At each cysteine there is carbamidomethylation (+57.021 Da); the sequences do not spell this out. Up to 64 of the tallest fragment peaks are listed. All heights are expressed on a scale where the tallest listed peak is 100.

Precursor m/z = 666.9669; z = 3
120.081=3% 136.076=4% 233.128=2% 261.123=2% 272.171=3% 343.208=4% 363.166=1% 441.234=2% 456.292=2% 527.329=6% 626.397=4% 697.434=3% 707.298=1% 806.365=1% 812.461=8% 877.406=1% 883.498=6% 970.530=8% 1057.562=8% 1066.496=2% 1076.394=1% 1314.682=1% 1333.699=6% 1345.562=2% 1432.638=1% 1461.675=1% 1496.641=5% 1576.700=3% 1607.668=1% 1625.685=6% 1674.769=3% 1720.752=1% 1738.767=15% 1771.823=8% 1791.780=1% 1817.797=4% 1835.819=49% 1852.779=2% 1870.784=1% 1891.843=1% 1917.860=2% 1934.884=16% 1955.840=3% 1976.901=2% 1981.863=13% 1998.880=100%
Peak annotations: -
Top candidate: no reliable match
Precursor neutral mass: 1997.879 Da

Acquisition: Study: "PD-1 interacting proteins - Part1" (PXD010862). The biological material was derived from Mus musculus. Experimental condition: material: CD4+ effector T cells; extract: Strep-Tactin affinity purification of PD-1 complexes. Proteins were cut into peptides with trypsin. Data were collected on Orbitrap Fusion Lumos. Processing: isotope clusters collapsed and converted to charge 1; other peaks left as measured.